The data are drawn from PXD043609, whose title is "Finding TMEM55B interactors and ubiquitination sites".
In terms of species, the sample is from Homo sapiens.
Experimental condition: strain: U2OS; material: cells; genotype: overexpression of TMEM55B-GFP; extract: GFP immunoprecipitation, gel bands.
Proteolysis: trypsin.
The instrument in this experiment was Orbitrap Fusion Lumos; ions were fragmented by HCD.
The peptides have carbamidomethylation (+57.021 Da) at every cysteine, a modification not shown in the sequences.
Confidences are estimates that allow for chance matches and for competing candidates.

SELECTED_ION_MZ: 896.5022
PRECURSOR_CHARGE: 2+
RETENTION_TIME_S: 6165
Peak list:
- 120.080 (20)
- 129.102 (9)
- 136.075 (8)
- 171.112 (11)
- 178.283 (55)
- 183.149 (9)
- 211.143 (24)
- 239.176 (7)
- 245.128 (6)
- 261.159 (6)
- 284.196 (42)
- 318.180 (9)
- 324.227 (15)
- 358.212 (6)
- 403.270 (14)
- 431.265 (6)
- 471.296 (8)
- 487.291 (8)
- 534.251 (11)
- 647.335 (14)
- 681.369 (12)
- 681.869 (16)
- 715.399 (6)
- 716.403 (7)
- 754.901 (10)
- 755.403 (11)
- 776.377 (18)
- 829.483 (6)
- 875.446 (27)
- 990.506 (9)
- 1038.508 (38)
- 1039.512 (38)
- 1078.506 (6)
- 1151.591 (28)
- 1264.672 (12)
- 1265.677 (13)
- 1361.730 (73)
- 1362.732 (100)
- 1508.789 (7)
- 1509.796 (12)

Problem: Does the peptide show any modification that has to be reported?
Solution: None to report.

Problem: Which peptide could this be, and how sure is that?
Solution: IGIFPLLYVELNDSAK
Match confidence: near certain, 99%

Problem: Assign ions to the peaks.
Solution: imm. F at 120.080 | y1-18 at 129.102 | imm. Y at 136.075 | b2 at 171.112 | int PL-28 at 183.149 | int PL at 211.143 | int FP at 245.128 | int IF at 261.159 | b3 at 284.196 | int GIF at 318.180 | int PLL at 324.227 | int IFP at 358.212 | a4 at 403.270 | b4 at 431.265 | int IFPL at 471.296 | int PLLY at 487.291 | y5 at 534.251 | y6 at 647.335 | y12(2+) at 681.369 | y12(2+) iso1 at 681.869 | int PLLYVE at 715.399 | y13(2+) at 754.901 | y13(2+) iso1 at 755.403 | y7 at 776.377 | y8 at 875.446 | y9 at 1038.508 | y9 iso1 at 1039.512 | y10 at 1151.591 | y11 at 1264.672 | y11 iso1 at 1265.677 | y12 at 1361.730 | y12 iso1 at 1362.732 | y13 at 1508.789 | y13 iso1 at 1509.796

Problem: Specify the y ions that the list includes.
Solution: y5, y6, y7, y8, y9, y10, y11, y12 and y13.

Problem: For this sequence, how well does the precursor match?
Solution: m/z calculated: 896.4982. Resulting error: +4.5 ppm.

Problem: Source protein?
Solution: E3 ubiquitin-protein ligase SH3RF3 (SH3RF3, Q8TEJ3), residues 306 to 321.

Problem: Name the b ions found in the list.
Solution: b2, b3 and b4.